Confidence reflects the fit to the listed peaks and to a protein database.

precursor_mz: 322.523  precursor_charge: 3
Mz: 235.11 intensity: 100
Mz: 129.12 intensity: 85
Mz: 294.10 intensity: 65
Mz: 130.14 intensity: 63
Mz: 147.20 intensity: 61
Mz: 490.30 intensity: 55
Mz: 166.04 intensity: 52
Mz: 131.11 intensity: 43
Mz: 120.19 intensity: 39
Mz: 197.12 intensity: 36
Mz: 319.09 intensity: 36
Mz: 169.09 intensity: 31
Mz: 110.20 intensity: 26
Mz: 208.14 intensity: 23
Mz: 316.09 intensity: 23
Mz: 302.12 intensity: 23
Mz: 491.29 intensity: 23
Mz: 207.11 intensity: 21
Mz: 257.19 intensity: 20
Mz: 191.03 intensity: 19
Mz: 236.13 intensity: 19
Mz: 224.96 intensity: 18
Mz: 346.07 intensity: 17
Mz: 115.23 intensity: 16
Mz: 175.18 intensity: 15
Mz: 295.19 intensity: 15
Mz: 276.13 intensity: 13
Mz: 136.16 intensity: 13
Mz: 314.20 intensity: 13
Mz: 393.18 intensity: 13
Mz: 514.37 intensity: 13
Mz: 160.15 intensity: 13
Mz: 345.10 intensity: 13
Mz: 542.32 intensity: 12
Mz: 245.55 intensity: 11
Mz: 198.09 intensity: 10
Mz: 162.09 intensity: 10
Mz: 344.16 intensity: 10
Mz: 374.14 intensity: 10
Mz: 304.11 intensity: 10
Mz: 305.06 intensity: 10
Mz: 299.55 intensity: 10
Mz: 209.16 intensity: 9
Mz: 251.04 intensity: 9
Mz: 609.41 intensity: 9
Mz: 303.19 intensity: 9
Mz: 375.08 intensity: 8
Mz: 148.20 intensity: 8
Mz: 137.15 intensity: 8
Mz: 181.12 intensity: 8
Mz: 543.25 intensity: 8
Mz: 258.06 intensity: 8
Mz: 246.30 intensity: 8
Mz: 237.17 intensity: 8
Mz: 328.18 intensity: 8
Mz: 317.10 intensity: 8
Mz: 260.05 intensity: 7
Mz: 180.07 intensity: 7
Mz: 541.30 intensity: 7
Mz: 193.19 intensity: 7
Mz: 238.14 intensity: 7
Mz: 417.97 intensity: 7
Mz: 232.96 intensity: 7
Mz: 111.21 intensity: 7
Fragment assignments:
mz,ion
147.20,y1
294.10,y2
393.18,y3
197.12,y3++
490.30,y4
314.20,y5++
129.12,y1-H2O
276.13,y2-H2O
110.20,imm(H)
120.19,imm(F)
491.29,y4 iso1
Candidate peptides: {"IQPHPVFK": "firm, 98%"}
Explained intensity: 33%; Bond coverage: 5 of 7; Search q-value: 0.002; Protein's organism: Methylorubrum extorquens; Observed mass: 964.547 Da

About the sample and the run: Species sampled: Methylorubrum extorquens PA1. Sample details: strain: PA1; material: bacterial cells. The proteins underwent trypsin digestion. Instrument = Orbitrap Fusion; fragmentation = HCD. Fragment masses are of low resolution, good to about 0.5 m/z.